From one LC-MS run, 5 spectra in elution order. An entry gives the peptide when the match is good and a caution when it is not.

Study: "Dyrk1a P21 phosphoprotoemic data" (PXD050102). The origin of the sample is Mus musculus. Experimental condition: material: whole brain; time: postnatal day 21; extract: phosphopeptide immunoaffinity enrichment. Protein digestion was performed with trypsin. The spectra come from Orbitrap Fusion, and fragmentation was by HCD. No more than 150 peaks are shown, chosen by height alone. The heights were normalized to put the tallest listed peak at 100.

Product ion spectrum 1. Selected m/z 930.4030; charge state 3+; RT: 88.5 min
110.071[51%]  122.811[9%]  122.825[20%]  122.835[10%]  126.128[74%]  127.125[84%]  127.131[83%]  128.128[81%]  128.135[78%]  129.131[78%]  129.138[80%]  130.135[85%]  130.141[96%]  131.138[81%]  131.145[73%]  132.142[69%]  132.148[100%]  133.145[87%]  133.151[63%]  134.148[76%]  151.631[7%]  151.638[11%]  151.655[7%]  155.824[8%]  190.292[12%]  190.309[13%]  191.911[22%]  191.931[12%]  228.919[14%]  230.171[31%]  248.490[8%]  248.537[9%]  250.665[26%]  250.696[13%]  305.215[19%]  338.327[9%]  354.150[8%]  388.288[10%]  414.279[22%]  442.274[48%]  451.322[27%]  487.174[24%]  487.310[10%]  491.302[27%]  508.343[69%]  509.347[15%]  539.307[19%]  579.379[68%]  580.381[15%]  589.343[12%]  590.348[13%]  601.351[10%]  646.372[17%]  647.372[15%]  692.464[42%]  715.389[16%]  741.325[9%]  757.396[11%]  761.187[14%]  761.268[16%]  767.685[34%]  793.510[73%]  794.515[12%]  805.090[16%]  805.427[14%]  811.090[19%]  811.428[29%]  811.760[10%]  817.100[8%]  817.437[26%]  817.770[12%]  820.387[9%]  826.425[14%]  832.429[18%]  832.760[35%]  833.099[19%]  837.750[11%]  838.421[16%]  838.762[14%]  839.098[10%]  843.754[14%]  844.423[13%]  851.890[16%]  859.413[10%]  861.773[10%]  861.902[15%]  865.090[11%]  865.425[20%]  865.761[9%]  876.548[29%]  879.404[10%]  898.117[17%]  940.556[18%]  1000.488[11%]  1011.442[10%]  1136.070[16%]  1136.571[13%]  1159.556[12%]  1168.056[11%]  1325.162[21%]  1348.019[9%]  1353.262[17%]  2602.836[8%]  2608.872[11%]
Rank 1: (tmtpro)-HFGS(ph)S(ph)S(ph)ETFSTHM(ox)TLAGK(tmtpro) (prob. 0.15) or (tmtpro)-HFGS(ph)SS(ph)ETFS(ph)THM(ox)TLAGK(tmtpro) (prob. 0.10) or (tmtpro)-HFGSS(ph)S(ph)ETFS(ph)THM(ox)TLAGK(tmtpro) (prob. 0.10) or (tmtpro)-HFGS(ph)S(ph)SETFS(ph)THM(ox)TLAGK(tmtpro) (prob. 0.10)
Observed mass: 2788.187 Da
Matched peaks (top candidate): 451.322: y1 +K(tmtpro); 508.343: y2 +G; 579.379: y3 +A; 692.464: y4 +L; 793.510: y5 +T; 940.556: y6 +M(ox); 539.307: y7^2 +H; 442.274: b1 +(tmtpro)-H; 589.343: b2 +F; 876.548: y6-CH4SO; 715.389: b4-H3PO4; 414.279: a1; 110.071: H immonium; 305.215: whole tag; 126.128: reporter; 127.125: reporter; 127.131: reporter; 128.128: reporter; 128.135: reporter; 129.131: reporter; 129.138: reporter; 130.135: reporter; 130.141: reporter; 131.138: reporter; 131.145: reporter; 132.142: reporter; 132.148: reporter; 133.145: reporter; 133.151: reporter; 134.148: reporter; 509.347: y2 iso1; 580.381: y3 iso1; 794.515: y5 iso1

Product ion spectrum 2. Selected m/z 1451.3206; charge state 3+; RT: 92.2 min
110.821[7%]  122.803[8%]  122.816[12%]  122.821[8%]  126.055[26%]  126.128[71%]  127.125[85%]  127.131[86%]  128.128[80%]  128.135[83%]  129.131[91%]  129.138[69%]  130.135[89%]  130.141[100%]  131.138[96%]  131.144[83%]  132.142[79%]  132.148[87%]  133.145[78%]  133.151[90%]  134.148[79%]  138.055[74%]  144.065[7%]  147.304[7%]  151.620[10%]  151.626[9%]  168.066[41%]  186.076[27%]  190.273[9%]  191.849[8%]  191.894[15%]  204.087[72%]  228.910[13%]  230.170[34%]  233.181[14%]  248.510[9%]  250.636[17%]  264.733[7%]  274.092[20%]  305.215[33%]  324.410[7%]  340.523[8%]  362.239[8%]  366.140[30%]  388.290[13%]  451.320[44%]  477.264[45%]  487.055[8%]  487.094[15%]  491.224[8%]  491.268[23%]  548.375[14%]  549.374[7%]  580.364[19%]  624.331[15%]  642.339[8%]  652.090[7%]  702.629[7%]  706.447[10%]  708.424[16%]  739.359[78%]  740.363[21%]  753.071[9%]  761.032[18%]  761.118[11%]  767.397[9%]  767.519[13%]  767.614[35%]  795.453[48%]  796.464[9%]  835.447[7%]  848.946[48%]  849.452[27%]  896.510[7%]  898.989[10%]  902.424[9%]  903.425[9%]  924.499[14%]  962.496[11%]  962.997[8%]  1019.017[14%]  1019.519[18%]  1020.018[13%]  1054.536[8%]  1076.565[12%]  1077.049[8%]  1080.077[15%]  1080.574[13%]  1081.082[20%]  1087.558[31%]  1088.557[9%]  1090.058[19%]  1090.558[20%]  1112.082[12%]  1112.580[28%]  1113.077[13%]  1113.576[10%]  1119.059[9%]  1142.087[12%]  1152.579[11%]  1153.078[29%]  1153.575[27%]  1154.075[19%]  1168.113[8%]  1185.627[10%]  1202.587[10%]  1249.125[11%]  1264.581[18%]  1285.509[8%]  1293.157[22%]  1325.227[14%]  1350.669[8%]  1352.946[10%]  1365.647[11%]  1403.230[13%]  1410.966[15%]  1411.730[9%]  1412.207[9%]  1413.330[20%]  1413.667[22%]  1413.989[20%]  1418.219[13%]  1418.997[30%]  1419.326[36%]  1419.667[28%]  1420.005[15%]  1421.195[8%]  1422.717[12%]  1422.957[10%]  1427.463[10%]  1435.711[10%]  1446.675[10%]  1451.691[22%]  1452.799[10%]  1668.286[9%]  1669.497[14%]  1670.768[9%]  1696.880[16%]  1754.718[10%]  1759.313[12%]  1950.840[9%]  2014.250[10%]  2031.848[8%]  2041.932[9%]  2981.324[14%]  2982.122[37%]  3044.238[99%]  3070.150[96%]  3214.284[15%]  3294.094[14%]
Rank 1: (tmtpro)-GDFNYAYQK(tmtpro)PENAAGS(ph)PDEEDYDYESQEK(tmtpro) (prob. 0.60) or (tmtpro)-GDFNY(ph)AYQK(tmtpro)PENAAGSPDEEDYDYESQEK(tmtpro) (prob. 0.20) or (tmtpro)-GDFNYAY(ph)QK(tmtpro)PENAAGSPDEEDYDYESQEK(tmtpro) (prob. 0.05)
Observed mass: 4350.940 Da
Matched peaks (top candidate): 451.320: y1 +K(tmtpro); 580.364: y2 +E; 708.424: y3 +Q; 795.453: y4 +S; 924.499: y5 +E; 1087.558: y6 +Y; 1202.587: y7 +D; 1365.647: y8 +Y; 1950.840: y13; 362.239: b1 +(tmtpro)-G; 477.264: b2 +D; 624.331: b3 +F; 1152.579: b16-H3PO4^2; 305.215: whole tag; 126.128: reporter; 127.125: reporter; 127.131: reporter; 128.128: reporter; 128.135: reporter; 129.131: reporter; 129.138: reporter; 130.135: reporter; 130.141: reporter; 131.138: reporter; 131.144: reporter; 132.142: reporter; 132.148: reporter; 133.145: reporter; 133.151: reporter; 134.148: reporter; 796.464: y4 iso1; 1088.557: y6 iso1; 1153.078: b16-H3PO4^2 iso1; 1153.575: b16-H3PO4^2 iso2; 1154.075: b16-H3PO4^2 iso3

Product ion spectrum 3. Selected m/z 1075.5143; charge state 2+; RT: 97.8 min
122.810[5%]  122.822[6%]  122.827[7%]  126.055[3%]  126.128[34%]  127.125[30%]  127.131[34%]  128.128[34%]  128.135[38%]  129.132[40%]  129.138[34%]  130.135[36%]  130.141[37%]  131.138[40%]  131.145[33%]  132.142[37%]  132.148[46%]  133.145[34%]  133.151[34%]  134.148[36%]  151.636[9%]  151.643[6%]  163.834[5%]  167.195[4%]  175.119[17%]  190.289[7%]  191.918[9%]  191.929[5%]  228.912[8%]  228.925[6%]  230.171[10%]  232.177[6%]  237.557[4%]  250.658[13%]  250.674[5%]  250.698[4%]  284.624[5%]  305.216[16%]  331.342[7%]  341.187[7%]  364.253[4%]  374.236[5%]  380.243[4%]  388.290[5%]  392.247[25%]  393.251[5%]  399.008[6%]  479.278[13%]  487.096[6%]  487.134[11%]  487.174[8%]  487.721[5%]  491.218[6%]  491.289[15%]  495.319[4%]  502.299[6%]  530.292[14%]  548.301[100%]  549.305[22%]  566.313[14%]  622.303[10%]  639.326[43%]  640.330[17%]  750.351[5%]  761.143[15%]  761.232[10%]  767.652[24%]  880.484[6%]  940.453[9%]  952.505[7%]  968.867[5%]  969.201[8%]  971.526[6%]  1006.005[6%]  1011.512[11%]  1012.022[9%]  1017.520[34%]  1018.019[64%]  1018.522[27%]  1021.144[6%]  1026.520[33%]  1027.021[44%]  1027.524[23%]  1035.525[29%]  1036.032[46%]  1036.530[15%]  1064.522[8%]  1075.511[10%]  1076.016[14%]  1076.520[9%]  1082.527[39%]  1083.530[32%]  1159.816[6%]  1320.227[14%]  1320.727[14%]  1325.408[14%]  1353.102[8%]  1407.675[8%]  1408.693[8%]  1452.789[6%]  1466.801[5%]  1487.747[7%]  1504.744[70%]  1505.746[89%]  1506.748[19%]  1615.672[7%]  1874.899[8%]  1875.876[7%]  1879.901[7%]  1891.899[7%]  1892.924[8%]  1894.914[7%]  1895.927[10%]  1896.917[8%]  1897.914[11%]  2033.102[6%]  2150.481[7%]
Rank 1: (tmtpro)-SSS(ph)PPIDAATAEPYGFR (prob. 0.99)
Observed mass: 2149.014 Da
Matched peaks: 175.119: y1 +R; 639.326: y5; 940.453: y8 +TAE; 1082.527: y10 +AA; 1504.744: y14; 392.247: b1 +(tmtpro)-S; 479.278: b2 +S; 622.303: y5-NH3; 750.351: y6-H2O; 1064.522: y10-H2O; 548.301: b3-H3PO4; 364.253: a1; 1026.520: p-H3PO4^2; 1075.511: p^2; 305.216: whole tag; 126.128: reporter; 127.125: reporter; 127.131: reporter; 128.128: reporter; 128.135: reporter; 129.132: reporter; 129.138: reporter; 130.135: reporter; 130.141: reporter; 131.138: reporter; 131.145: reporter; 132.142: reporter; 132.148: reporter; 133.145: reporter; 133.151: reporter; 134.148: reporter; 393.251: b1 iso1; 549.305: b3-H3PO4 iso1; 640.330: y5 iso1; 1027.021: p-H3PO4^2 iso1; 1027.524: p-H3PO4^2 iso2; 1076.016: p^2 iso1; 1076.520: p^2 iso2; 1083.530: y10 iso1; 1505.746: y14 iso1; 1506.748: y14 iso2

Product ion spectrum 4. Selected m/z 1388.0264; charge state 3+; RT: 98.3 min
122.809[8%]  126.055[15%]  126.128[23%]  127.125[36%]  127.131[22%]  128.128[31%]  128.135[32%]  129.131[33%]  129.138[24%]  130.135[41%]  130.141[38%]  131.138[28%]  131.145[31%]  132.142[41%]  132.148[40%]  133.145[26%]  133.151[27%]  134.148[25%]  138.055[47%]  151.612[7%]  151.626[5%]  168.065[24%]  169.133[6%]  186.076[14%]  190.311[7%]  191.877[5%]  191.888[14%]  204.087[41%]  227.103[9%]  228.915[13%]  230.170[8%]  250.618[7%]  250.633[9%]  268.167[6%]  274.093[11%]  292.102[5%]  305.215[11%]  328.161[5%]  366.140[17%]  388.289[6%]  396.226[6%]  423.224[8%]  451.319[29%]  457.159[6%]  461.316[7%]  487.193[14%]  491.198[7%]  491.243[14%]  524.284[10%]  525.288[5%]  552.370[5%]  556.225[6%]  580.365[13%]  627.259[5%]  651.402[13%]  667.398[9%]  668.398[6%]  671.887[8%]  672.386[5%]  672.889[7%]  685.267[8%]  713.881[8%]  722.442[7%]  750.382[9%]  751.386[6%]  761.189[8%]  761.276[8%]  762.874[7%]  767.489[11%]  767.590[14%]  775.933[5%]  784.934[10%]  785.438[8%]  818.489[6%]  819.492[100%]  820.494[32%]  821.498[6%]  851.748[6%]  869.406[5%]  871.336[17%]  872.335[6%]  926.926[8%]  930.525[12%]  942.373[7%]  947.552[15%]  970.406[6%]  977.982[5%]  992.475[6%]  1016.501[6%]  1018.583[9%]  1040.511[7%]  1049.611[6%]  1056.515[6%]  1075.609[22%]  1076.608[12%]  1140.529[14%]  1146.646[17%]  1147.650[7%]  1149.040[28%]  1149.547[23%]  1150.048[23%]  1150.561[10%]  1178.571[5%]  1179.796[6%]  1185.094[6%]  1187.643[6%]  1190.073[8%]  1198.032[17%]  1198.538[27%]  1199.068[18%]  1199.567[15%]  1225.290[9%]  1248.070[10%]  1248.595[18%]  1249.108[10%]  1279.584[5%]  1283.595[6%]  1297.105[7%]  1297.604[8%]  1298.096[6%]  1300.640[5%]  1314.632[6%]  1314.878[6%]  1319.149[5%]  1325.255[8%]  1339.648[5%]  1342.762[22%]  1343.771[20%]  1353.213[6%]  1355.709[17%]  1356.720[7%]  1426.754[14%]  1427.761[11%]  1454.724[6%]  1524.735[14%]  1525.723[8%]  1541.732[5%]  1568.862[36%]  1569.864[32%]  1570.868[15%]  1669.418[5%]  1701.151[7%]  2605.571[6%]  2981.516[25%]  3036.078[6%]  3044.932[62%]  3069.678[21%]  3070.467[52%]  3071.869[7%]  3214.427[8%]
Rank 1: (tmtpro)-RHS(ph)SSGSLAWAPDDEVEADVVPEPVAGAQPAAEK(tmtpro) isolated at M+1 (prob. 0.35) or (tmtpro)-RHSSS(ph)GSLAWAPDDEVEADVVPEPVAGAQPAAEK(tmtpro) isolated at M+1 (prob. 0.25) or (tmtpro)-RHSSSGS(ph)LAWAPDDEVEADVVPEPVAGAQPAAEK(tmtpro) isolated at M+1 (prob. 0.20) or (tmtpro)-RHSS(ph)SGSLAWAPDDEVEADVVPEPVAGAQPAAEK(tmtpro) isolated at M+1 (prob. 0.15)
Observed mass: 4161.057 Da (M+1 peak)
Matched peaks (top candidate): 451.319: y1 +K(tmtpro); 580.365: y2 +E; 651.402: y3 +A; 722.442: y4 +A; 819.492: y5 +P; 947.552: y6 +Q; 1018.583: y7 +A; 1075.609: y8 +G; 1146.646: y9 +A; 1342.762: y11 +PV; 671.887: y11^2; 1568.862: y13 +PE; 784.934: y13^2; 1319.149: y23^2; 461.316: b1 +(tmtpro)-R; 1524.735: b11; 762.874: b11^2; 1140.529: b18^2; 1198.032: b19^2 +D; 1297.105: b21^2 +VV; 930.525: y6-NH3; 775.933: y13-H2O^2; 667.398: b3-H3PO4; 1178.571: b8-H2O; 1355.709: b10-H3PO4; 1426.754: b11-H3PO4; 713.881: b11-H3PO4^2; 1149.040: b19-H3PO4^2; 268.167: int. PVA; 328.161: int. AGAQ; 396.226: int. PVAGA; 423.224: int. VPEP; 457.159: int. PDDE; 524.284: int. PVAGAQ; 556.225: int. PDDEV; 685.267: int. PDDEVE; 305.215: whole tag; 126.128: reporter; 127.125: reporter; 127.131: reporter; 128.128: reporter; 128.135: reporter; 129.131: reporter; 129.138: reporter; 130.135: reporter; 130.141: reporter; 131.138: reporter; 131.145: reporter; 132.142: reporter; 132.148: reporter; 133.145: reporter; 133.151: reporter; 134.148: reporter; 525.288: int. PVAGAQ iso1; 668.398: b3-H3PO4 iso1; 672.386: y11^2 iso1; 672.889: y11^2 iso2; 785.438: y13^2 iso1; 820.494: y5 iso1; 821.498: y5 iso2; 1076.608: y8 iso1; 1147.650: y9 iso1; 1149.547: b19-H3PO4^2 iso1; 1150.048: b19-H3PO4^2 iso2; 1198.538: b19^2 iso1; 1297.604: b21^2 iso1; 1298.096: b21^2 iso2; 1343.771: y11 iso1; 1356.720: b10-H3PO4 iso1; 1427.761: b11-H3PO4 iso1; 1569.864: y13 iso1; 1570.868: y13 iso2

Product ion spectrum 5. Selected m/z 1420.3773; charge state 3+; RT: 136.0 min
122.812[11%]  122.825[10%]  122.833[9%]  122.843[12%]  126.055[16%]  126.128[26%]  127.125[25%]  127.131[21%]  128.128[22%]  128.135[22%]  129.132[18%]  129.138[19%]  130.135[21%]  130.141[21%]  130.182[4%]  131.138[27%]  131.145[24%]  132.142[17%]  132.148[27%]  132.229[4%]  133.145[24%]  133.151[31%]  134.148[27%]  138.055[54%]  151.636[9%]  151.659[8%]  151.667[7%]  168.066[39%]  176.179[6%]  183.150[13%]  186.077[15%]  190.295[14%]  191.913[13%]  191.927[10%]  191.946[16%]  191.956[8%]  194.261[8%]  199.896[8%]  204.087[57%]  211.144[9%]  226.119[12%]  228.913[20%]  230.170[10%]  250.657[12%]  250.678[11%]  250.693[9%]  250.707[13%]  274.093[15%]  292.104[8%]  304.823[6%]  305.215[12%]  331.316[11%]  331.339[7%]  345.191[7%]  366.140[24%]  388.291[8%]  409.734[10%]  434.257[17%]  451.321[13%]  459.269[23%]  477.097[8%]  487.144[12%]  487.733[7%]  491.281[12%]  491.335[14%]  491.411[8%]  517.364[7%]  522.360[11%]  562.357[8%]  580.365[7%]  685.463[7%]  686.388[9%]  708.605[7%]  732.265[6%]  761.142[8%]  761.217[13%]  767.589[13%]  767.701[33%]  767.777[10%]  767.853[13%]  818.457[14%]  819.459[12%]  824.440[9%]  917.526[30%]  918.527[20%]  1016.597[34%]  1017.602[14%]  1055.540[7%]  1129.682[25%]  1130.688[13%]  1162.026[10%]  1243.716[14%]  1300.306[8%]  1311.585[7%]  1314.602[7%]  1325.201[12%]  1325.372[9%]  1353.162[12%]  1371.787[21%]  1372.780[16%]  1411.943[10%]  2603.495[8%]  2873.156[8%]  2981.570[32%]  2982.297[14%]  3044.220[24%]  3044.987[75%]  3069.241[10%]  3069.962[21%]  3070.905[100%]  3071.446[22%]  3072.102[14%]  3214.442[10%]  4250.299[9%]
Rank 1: (tmtpro)-EPSSLVVINQPAPIAPQFSGPGEAS(ph)SSDSEAEDEK(tmtpro) isolated at M+1 (prob. 0.20) or (tmtpro)-EPSSLVVINQPAPIAPQFSGPGEASSSDS(ph)EAEDEK(tmtpro) isolated at M+1 (prob. 0.20) or (tmtpro)-EPSSLVVINQPAPIAPQFSGPGEASSS(ph)DSEAEDEK(tmtpro) isolated at M+1 (prob. 0.20) or (tmtpro)-EPSSLVVINQPAPIAPQFSGPGEASS(ph)SDSEAEDEK(tmtpro) isolated at M+1 (prob. 0.15)
Observed mass: 4258.110 Da (M+1 peak)
Matched peaks (top candidate): 451.321: y1 +K(tmtpro); 580.365: y2 +E; 824.440: y4 +ED; 1311.585: y22^2; 434.257: b1 +(tmtpro)-E; 818.457: b5; 917.526: b6 +V; 1016.597: b7 +V; 1129.682: b8 +I; 1243.716: b9 +N; 1371.787: b10 +Q; 562.357: y2-H2O; 305.215: whole tag; 126.128: reporter; 127.125: reporter; 127.131: reporter; 128.128: reporter; 128.135: reporter; 129.132: reporter; 129.138: reporter; 130.135: reporter; 130.141: reporter; 131.138: reporter; 131.145: reporter; 132.142: reporter; 132.148: reporter; 133.145: reporter; 133.151: reporter; 134.148: reporter; 819.459: b5 iso1; 918.527: b6 iso1; 1017.602: b7 iso1; 1130.688: b8 iso1; 1372.780: b10 iso1